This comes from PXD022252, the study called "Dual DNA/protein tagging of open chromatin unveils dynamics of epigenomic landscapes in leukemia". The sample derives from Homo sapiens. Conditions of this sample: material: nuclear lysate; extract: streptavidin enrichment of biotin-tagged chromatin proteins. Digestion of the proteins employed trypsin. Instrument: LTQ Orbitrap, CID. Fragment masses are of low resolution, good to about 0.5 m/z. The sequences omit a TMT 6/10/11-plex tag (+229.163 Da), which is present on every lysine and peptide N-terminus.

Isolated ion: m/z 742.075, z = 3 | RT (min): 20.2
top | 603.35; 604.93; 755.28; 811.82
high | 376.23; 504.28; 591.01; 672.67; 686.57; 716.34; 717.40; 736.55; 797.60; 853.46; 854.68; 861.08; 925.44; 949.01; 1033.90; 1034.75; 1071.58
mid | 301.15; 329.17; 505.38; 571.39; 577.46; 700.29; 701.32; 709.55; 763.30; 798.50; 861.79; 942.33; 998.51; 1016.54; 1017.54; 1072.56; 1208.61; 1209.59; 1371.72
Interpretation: VLEENQEHYHIVQK - firm, 99%
Mods: only the fixed ones; Elemental formula: C94[13C]8H160N24[15N]2O29; Theoretical neutral mass: 2223.2054 Da; Explained intensity: 76%; Bond coverage: 11 of 13
Marked peaks:
| m/z | ion |
|---|---|
| 604.93 | b8^2 |
| 755.28 | b10^2 |
| 603.35 | y3 |
| 811.82 | b11^2 |
| 686.57 | b9^2 |
| 853.46 | y5 |
| 716.34 | y4 |
| 1071.58 | b7 |
| 504.28 | y2 |
| 925.44 | b6-NH3 or b13^2 |
| 861.08 | b12^2 |
| 717.40 | y4 iso1 |
| 376.23 | y1 |
| 1072.56 | b7 iso1 |
| 1208.61 | b8 |
| 301.15 | a1 |
| 1016.54 | y6 |
| 577.46 | y7^2 |
| 700.29 | b4 |
| 1371.72 | b9 |
| 1209.59 | b8 iso1 |
| 763.30 | y10^2 |
| 505.38 | y2 iso1 |
| 571.39 | b3 |
| 998.51 | y6-H2O |
| 329.17 | b1 |
| 942.33 | b6 |